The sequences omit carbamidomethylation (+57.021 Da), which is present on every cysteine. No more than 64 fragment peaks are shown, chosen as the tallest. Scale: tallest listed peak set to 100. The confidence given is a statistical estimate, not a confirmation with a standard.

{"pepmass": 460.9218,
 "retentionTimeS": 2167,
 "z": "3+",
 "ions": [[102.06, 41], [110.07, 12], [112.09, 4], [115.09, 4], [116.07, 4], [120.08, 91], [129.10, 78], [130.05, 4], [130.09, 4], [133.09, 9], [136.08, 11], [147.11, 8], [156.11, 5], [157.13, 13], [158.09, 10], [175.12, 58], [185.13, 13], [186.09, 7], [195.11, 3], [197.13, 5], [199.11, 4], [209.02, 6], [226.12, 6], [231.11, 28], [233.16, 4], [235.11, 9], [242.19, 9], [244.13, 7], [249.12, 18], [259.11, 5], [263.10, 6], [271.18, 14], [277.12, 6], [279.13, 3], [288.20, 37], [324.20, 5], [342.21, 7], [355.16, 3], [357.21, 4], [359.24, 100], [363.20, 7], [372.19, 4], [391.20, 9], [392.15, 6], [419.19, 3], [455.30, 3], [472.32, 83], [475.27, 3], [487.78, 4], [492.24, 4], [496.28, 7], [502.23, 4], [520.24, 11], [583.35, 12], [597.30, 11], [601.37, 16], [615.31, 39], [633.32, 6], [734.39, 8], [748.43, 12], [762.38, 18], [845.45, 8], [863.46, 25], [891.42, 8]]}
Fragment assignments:
ion	m/z
y3	359.24
imm(F)	120.08
y4	472.32
y1	175.12
a1	102.06
b5-H2O	615.31
y2	288.20
y7	863.46
a2	249.12
b6-H2O	762.38
y5	601.37
y2-NH3	271.18
LA-CO internal	157.13
LA internal	185.13
y5-H2O	583.35
y6	748.43
KDFE internal	520.24
y1-NH3	158.09
LK internal	242.19
DF-CO internal	235.11
KDF internal	391.20
b7-H2O	891.42
y7-H2O	845.45
y3-NH3	342.21
KD internal	244.13
y8^2	496.28
b5	633.32
DF internal	263.10
b2	277.12
DFE internal	392.15
b2-H2O	259.11
LKD internal	357.21
b3-H2O	372.19
imm(R-NH3)	112.09
y4-NH3	455.30
Possible sequences:
#1 EFLKDFELALR 99%
Mass error: -1.0 ppm
Explained intensity: 74%
Cleavages seen: 9 of 10
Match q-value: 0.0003
Protein's organism: Trichuris suis
Stretches of unproven order: E1-F2

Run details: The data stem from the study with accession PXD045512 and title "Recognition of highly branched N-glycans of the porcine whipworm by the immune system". The material is from Trichuris suis. The protein sample was treated with trypsin for digestion. The mass spectrometer used for acquisition was Q Exactive.